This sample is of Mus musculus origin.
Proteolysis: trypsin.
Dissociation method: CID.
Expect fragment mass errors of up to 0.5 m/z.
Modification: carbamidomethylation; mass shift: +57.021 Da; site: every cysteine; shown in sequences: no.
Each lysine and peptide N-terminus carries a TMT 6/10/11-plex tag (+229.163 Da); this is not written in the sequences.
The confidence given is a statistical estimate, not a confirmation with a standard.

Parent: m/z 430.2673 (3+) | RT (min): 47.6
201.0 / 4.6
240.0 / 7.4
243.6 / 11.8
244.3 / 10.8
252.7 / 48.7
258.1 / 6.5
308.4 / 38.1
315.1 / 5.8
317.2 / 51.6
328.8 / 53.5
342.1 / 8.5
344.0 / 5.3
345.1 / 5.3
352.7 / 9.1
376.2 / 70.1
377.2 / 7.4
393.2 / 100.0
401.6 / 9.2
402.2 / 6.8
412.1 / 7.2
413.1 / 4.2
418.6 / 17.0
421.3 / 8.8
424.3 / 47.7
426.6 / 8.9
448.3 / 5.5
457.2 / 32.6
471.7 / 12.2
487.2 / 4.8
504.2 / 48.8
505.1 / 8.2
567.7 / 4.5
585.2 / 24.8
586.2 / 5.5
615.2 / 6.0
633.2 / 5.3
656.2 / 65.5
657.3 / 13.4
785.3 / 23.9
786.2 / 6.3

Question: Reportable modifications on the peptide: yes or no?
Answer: No.

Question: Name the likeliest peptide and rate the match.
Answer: LELAEQK, 95%

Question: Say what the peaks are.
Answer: 252.7 -> y2++, 315.1 -> a1+, 317.2 -> y3++, 328.8 -> b4++, 352.7 -> y4++, 376.2 -> y1+, 377.2 -> y1+ isotope, 393.2 -> b5++, 424.3 -> precursor-H2O+++, 457.2 -> b6++, 487.2 -> y2-NH3+, 504.2 -> y2+, 505.1 -> y2+ isotope, 585.2 -> b3+, 586.2 -> b3+ isotope, 615.2 -> y3-H2O+, 633.2 -> y3+, 656.2 -> b4+, 657.3 -> b4+ isotope, 785.3 -> b5+, 786.2 -> b5+ isotope

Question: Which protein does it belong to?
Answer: Liprin-alpha-2 (Ppfia2, Q8BSS9), residues 389 to 395; it is shared, with other genes numbering 1.

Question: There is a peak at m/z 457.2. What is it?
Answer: For m/z 457.2, the assignment is b6++: the first 6 residues (LELAEQ), charge 2+.